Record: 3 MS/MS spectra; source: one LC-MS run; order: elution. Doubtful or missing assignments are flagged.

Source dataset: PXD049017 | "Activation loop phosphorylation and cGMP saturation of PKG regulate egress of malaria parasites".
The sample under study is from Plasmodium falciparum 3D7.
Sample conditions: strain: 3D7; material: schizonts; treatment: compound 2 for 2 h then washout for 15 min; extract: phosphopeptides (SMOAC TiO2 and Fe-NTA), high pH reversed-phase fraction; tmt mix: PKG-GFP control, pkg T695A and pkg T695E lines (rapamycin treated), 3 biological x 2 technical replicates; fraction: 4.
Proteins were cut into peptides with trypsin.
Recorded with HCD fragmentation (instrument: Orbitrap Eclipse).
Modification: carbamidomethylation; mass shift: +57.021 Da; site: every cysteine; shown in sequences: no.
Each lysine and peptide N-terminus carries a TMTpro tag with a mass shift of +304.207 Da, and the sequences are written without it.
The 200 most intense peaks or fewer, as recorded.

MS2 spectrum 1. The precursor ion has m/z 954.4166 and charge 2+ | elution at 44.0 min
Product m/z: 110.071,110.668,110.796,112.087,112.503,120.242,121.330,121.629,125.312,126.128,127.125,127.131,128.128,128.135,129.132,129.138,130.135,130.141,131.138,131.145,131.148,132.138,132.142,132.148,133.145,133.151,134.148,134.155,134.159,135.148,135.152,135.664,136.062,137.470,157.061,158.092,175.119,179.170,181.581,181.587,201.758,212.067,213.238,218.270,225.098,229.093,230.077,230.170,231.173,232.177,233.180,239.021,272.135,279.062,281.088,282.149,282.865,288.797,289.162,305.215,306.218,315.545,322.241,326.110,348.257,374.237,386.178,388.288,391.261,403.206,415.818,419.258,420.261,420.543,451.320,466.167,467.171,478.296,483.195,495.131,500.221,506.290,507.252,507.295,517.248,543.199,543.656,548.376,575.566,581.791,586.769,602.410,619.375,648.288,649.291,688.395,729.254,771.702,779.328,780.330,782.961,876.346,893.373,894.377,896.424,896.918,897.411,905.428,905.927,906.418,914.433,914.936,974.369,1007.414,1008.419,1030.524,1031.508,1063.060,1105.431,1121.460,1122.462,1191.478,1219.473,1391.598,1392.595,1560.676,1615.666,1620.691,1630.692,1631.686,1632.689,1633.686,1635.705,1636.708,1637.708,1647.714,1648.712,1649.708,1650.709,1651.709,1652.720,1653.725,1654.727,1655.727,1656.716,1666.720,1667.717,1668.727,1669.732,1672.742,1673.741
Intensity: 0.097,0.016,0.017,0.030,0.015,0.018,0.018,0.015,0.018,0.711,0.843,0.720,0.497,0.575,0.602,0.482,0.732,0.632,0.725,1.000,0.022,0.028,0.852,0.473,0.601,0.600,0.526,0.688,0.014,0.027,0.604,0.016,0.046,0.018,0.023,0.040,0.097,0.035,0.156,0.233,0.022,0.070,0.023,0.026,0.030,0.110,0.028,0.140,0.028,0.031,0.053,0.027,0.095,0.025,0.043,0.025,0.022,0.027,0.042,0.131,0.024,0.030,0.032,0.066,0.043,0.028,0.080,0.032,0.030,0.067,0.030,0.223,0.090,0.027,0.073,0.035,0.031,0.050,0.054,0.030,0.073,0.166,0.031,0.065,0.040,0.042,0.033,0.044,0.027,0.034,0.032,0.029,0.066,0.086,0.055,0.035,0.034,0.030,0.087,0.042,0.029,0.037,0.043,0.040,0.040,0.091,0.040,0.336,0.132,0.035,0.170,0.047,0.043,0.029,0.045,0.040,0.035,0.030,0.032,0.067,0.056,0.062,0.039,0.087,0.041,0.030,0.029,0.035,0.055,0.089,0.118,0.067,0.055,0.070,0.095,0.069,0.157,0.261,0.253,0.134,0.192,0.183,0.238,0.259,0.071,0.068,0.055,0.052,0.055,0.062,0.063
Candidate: NSIS[+79.9663]NNNMMNNNR via the M+1 peak (prob. 99%)
Matched intensity: 69%
Precursor neutral mass: 1906.819 Da (M+1 peak)
Fragment matches: 112.087 is imm. R-NH3, 126.128 is reporter, 127.125 is reporter, 127.131 is reporter, 128.128 is reporter, 128.135 is reporter, 129.132 is reporter, 129.138 is reporter, 130.135 is reporter, 130.141 is reporter, 131.138 is reporter, 131.145 is reporter, 131.148 is reporter, 132.138 is reporter, 132.142 is reporter, 132.148 is reporter, 133.145 is reporter, 133.151 is reporter, 134.148 is reporter, 134.155 is reporter, 134.159 is reporter, 135.148 is reporter, 135.152 is reporter, 158.092 is y1-NH3, 175.119 is y1, 272.135 is y2-NH3, 289.162 is y2, 305.215 is cleaved tag, 306.218 is cleaved tag isotope, 386.178 is y3-NH3, 391.261 is a1, 403.206 is y3, 419.258 is b1, 420.261 is b1 isotope, 478.296 is a2, 500.221 is y4-NH3, 506.290 is b2, 507.295 is b2 isotope, 517.248 is y4, 619.375 is b3, 648.288 is y5, 649.291 is y5 isotope, 688.395 is b4-H3PO4, 779.328 is y6, 780.330 is y6 isotope, 876.346 is y7-NH3, 893.373 is y7, 894.377 is y7 isotope, 1007.414 is y8, 1008.419 is y8 isotope, 1030.524 is b7-H3PO4, 1121.460 is y9, 1122.462 is y9 isotope

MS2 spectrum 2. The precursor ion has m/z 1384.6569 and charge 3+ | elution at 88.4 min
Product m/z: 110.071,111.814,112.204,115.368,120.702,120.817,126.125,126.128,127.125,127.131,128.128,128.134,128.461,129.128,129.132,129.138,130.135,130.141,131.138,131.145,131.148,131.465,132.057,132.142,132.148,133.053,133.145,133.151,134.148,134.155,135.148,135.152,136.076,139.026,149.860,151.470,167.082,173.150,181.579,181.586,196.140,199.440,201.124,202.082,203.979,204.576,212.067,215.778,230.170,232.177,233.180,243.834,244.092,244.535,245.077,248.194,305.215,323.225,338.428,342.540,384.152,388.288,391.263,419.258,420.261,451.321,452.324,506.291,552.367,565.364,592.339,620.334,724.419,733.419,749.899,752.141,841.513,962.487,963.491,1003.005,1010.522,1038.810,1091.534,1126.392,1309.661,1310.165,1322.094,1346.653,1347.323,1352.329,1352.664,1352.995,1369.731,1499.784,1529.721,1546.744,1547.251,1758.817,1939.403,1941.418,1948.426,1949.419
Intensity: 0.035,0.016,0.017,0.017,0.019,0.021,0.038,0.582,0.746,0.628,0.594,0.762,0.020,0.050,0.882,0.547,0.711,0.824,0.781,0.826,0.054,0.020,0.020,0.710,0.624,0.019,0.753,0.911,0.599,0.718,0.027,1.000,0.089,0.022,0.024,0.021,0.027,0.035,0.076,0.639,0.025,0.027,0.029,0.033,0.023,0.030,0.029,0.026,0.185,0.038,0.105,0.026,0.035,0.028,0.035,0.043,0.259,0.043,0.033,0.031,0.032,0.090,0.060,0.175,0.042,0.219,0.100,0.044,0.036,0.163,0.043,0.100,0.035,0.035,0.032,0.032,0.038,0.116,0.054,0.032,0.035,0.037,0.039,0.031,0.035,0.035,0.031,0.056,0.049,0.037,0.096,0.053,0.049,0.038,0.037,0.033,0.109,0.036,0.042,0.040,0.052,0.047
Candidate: NSNINDEFS[+79.9663]ETQLRDNVYEERENEYINK via the M+1 peak (prob. 55%) or NSNINDEFSET[+79.9663]QLRDNVYEERENEYINK via the M+1 peak (prob. 20%) or NSNINDEFSETQLRDNVY[+79.9663]EERENEYINK via the M+1 peak (prob. 10%)
Precursor neutral mass: 4150.949 Da (M+1 peak)
Fragment matches (top candidate): 126.125 is reporter, 126.128 is reporter, 127.125 is reporter, 127.131 is reporter, 128.128 is reporter, 128.134 is reporter, 129.128 is reporter, 129.132 is reporter, 129.138 is reporter, 130.135 is reporter, 130.141 is reporter, 131.138 is reporter, 131.145 is reporter, 131.148 is reporter, 132.142 is reporter, 132.148 is reporter, 133.145 is reporter, 133.151 is reporter, 134.148 is reporter, 134.155 is reporter, 135.148 is reporter, 135.152 is reporter, 136.076 is imm. Y, 305.215 is cleaved tag, 391.263 is a1, 419.258 is b1, 420.261 is b1 isotope, 451.321 is y1, 452.324 is y1 isotope, 506.291 is b2, 565.364 is y2, 592.339 is a3, 620.334 is b3, 733.419 is b4, 749.899 is y9²⁺, 841.513 is y4, 962.487 is b6, 963.491 is b6 isotope, 1091.534 is b7, 1369.731 is y8

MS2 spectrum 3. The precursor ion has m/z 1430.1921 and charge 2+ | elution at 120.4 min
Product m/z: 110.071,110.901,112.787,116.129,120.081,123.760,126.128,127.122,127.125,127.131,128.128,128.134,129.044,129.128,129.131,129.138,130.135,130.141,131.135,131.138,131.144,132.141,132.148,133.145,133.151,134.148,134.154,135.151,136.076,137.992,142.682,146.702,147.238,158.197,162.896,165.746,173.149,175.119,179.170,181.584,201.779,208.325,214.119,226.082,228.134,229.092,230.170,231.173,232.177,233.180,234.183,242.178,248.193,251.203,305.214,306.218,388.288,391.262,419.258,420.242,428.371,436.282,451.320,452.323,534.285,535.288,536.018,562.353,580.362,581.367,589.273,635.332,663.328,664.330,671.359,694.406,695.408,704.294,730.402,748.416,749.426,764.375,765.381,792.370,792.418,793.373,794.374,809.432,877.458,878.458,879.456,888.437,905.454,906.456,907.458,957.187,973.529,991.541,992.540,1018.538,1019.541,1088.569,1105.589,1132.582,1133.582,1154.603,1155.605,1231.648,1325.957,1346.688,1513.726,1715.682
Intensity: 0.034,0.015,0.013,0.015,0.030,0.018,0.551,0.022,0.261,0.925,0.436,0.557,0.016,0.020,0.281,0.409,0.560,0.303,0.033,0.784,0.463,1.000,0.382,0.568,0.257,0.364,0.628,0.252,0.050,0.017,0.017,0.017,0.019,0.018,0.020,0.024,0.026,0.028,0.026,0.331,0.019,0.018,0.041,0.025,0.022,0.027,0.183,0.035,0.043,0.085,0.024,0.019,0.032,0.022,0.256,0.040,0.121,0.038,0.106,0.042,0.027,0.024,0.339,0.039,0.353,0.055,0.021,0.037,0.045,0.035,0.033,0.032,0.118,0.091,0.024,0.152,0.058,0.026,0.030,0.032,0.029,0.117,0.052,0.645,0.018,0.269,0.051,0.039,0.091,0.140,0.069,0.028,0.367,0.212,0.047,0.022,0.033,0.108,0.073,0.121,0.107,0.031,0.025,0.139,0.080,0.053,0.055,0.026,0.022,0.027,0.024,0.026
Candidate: NDEEIINVNNFYLS[+79.9663]DNEK via the M+1 peak (prob. 99%)
Matched intensity: 88%
Precursor neutral mass: 2858.370 Da (M+1 peak)
Fragment matches: 120.081 is imm. F, 126.128 is reporter, 127.122 is reporter, 127.125 is reporter, 127.131 is reporter, 128.128 is reporter, 128.134 is reporter, 129.128 is reporter, 129.131 is reporter, 129.138 is reporter, 130.135 is reporter, 130.141 is reporter, 131.135 is reporter, 131.138 is reporter, 131.144 is reporter, 132.141 is reporter, 132.148 is reporter, 133.145 is reporter, 133.151 is reporter, 134.148 is reporter, 134.154 is reporter, 135.151 is reporter, 136.076 is imm. Y, 214.119 is int. NV, 228.134 is int. IN, 229.092 is int. NN, 305.214 is cleaved tag, 306.218 is cleaved tag isotope, 391.262 is a1, 419.258 is b1, 451.320 is y1, 452.323 is y1 isotope, 534.285 is b2, 535.288 is b2 isotope, 562.353 is y2-H2O, 580.362 is y2, 581.367 is y2 isotope, 635.332 is a3, 663.328 is b3, 664.330 is b3 isotope, 694.406 is y3, 695.408 is y3 isotope, 764.375 is a4, 765.381 is a4 isotope, 792.370 is b4, 793.373 is b4 isotope, 794.374 is b4 2nd isotope, 809.432 is y4, 877.458 is a5, 878.458 is y5-H3PO4, 879.456 is y5-H3PO4 isotope, 905.454 is b5, 906.456 is b5 isotope, 907.458 is b5 2nd isotope, 991.541 is y6-H3PO4, 992.540 is y6-H3PO4 isotope, 1018.538 is b6, 1019.541 is b6 isotope, 1132.582 is b7, 1133.582 is b7 isotope, 1154.603 is y7-H3PO4, 1155.605 is y7-H3PO4 isotope, 1231.648 is b8